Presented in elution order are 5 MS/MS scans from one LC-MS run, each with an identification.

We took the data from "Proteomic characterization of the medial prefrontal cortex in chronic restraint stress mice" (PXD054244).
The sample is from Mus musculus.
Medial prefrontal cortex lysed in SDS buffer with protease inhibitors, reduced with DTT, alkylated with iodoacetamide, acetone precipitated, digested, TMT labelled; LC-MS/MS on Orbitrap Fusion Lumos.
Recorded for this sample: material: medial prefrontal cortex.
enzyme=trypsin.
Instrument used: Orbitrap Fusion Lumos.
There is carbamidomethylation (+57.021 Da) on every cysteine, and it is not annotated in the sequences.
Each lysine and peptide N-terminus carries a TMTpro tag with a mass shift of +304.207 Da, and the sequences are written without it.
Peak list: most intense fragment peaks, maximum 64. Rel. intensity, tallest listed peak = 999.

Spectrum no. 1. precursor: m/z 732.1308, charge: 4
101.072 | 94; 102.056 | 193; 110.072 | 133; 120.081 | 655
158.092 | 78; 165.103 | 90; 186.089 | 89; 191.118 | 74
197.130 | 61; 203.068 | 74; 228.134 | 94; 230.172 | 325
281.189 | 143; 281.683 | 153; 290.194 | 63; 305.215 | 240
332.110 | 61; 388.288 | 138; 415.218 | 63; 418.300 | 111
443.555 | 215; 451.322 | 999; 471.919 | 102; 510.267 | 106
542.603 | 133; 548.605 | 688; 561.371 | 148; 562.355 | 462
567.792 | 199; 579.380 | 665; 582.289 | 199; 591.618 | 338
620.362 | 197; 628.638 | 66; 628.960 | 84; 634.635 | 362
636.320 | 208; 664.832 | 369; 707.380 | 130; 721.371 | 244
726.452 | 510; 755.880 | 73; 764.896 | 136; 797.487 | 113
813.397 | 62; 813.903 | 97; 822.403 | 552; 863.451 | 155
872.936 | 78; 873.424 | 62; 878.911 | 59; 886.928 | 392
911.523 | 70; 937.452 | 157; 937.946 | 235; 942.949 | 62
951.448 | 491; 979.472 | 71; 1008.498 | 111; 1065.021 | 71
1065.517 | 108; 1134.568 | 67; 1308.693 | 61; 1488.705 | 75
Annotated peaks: 451.322 y(1) | 579.380 y(2) | 290.194 y(2)^2 | 726.452 y(3) | 797.487 y(4) | 911.523 y(5) | 418.300 b(1) | 620.362 b(3) | 863.451 b(5) | 1134.568 b(7) | 567.792 b(7)^2 | 636.320 b(8)^2 | 664.832 b(9)^2 | 443.555 b(9)^3 | 721.371 b(10)^2 | 764.896 b(11)^2 | 822.403 b(12)^2 | 548.605 b(12)^3 | 886.928 b(13)^2 | 591.618 b(13)^3 | 951.448 b(14)^2 | 634.635 b(14)^3 | 1065.021 b(16)^2 | 561.371 y(2)-18 | 562.355 y(2)-17 | 281.683 y(2)-17^2 | 755.880 b(11)-18^2 | 813.397 b(12)-18^2 | 813.903 b(12)-17^2 | 942.949 b(14)-17^2 | 158.092 int. NA-28 | 186.089 int. NA | 203.068 int. SD | 228.134 int. LN | 332.110 int. SDE | 101.072 imm Q | 102.056 imm E | 110.072 imm H | 120.081 imm F | 305.215 tag ion | 1065.517 b(16)^2 13C
First choice: LSDQDRDHGLSDEELNAFQK (prob. 0.99)
Modified residues: only the fixed ones
Formula: C112[13C]14H199N31[15N]4O44
Calculated monoisotopic mass: 2924.4761 Da
Protein's organism: Mus musculus
Observed mass: 2924.494 Da
Order not fixed by the main ion series: S2-D3, Q4-D5, R6-D7

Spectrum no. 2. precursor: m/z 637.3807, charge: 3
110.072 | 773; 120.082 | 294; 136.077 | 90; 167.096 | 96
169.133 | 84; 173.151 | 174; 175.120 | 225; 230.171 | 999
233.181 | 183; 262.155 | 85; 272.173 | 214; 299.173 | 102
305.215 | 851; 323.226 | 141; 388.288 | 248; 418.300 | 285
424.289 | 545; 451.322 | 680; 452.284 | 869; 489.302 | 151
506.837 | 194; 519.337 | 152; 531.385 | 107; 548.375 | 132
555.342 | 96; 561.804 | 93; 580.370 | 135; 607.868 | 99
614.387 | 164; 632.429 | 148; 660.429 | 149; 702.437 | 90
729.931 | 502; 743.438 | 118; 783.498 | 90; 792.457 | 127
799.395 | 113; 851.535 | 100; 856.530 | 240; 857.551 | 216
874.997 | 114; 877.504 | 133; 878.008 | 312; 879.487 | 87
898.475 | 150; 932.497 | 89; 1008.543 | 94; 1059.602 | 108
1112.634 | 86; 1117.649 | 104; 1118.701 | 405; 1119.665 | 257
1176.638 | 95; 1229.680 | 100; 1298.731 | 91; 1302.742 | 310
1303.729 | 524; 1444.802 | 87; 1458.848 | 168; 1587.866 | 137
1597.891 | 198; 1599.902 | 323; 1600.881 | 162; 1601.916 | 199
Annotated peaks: 451.322 y(1) | 580.370 y(2) | 506.837 y(3)^2 | 607.868 y(5)^2 | 1458.848 y(7) | 729.931 y(7)^2 | 452.284 b(1) | 898.475 b(5) | 555.342 y(4)-18^2 | 424.289 a(1) | 879.487 int. PFSDK | 1008.543 int. PFSDKE | 120.082 imm F | 305.215 tag ion
First choice: FPFSDKEK (prob. 0.98)
Modified residues: only the fixed ones
Formula: C71[13C]21H143N13[15N]6O23
Calculated monoisotopic mass: 1909.1131 Da
Protein's organism: Mus musculus
Observed mass: 1909.120 Da
Order not fixed by the main ion series: P2-F3, S4-D5

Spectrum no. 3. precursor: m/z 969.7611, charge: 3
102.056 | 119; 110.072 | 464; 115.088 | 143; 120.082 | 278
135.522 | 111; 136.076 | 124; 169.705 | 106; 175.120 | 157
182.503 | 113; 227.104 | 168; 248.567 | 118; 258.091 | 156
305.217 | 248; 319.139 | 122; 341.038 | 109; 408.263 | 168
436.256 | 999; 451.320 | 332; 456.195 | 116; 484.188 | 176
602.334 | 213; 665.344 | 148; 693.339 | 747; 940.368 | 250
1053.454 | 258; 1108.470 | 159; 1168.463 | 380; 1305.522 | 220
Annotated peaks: 175.120 y(1) | 940.368 y(6) | 1053.454 y(7) | 1168.463 y(8) | 1305.522 y(9) | 436.256 b(1) | 693.339 b(3) | 408.263 a(1) | 665.344 a(3) | 227.104 int. PE | 258.091 int. PC | 484.188 int. CPPE | 102.056 imm E | 110.072 imm H | 305.217 tag ion
First choice: MPCPPECPESLHDLMCQCWR (prob. 0.90)
Modified residues: only the fixed ones
Formula: C115[13C]7H188N32[15N]2O36S6
Calculated monoisotopic mass: 2906.2425 Da
Protein's organism: Mus musculus
Observed mass: 2906.261 Da
Order not fixed by the main ion series: P2-C3, P4-L11, M15-W19

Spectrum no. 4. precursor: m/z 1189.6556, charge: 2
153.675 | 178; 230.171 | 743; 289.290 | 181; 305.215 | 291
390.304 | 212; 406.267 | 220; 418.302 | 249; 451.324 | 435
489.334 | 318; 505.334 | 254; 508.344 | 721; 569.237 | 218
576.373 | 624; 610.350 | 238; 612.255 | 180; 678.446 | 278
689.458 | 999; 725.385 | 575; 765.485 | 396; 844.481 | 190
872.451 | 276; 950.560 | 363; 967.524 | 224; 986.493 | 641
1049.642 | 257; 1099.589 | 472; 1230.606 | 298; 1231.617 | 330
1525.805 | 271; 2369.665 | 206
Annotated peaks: 451.324 y(1) | 508.344 y(2) | 678.446 y(4) | 765.485 y(5) | 950.560 y(7) | 1049.642 y(8) | 406.267 b(1) | 610.350 b(3) | 725.385 b(4) | 872.451 b(5) | 986.493 b(6) | 1099.589 b(7) | 1230.606 b(8) | 305.215 tag ion | 1231.617 b(8) 13C
First choice: TGFDFNIMVVGQSGLGK (prob. 0.99)
Modified residues: only the fixed ones
Formula: C95[13C]14H174N22[15N]4O30S
Calculated monoisotopic mass: 2377.2961 Da
Protein's organism: Mus musculus
Observed mass: 2377.297 Da
Order not fixed by the main ion series: G2-F3, G11-Q12, G14-L15

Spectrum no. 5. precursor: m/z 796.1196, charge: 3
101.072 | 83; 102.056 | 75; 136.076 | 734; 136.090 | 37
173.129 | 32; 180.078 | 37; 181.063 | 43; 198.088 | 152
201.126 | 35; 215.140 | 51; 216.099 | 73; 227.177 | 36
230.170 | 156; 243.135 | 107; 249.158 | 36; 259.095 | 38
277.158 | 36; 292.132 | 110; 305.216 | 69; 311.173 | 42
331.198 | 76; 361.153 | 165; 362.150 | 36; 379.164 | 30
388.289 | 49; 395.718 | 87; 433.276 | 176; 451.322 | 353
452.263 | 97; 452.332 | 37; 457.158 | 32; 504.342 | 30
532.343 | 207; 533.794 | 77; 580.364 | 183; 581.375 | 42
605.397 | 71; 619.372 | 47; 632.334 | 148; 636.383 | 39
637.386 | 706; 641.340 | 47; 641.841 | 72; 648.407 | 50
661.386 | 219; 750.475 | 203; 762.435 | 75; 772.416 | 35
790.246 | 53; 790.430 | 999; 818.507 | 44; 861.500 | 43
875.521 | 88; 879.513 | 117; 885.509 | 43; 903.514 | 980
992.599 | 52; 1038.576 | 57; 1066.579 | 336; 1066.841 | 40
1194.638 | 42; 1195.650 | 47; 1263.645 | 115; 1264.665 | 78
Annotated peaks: 451.322 y(1) | 580.364 y(2) | 637.386 y(3) | 750.475 y(4) | 879.513 y(5) | 992.599 y(6) | 433.276 b(1) | 532.343 b(2) | 661.386 b(3) | 790.430 b(4) | 903.514 b(5) | 1066.579 b(6) | 1194.638 b(7) | 619.372 y(3)-18 | 861.500 y(5)-18 | 772.416 b(4)-18 | 885.509 b(5)-18 | 762.435 a(4) | 875.521 a(5) | 173.129 int. SL-28 | 198.088 int. QS-18 | 201.126 int. SL | 215.140 int. EL-28 | 216.099 int. QS | 227.177 int. LL | 243.135 int. EL | 249.158 int. LY-28 | 259.095 int. EE | 277.158 int. LY | 292.132 int. YQ | 361.153 int. YQS-18 | 379.164 int. YQS | 101.072 imm Q | 102.056 imm E | 136.076 imm Y | 305.216 tag ion | 1195.650 b(7) 13C
First choice: QVEELYQSLLELGEK (prob. 0.99)
Modified residues: only the fixed ones
Formula: C95[13C]14H178N20[15N]4O34
Calculated monoisotopic mass: 2385.3288 Da
Protein's organism: Mus musculus
Observed mass: 2385.337 Da
Order not fixed by the main ion series: S8-L9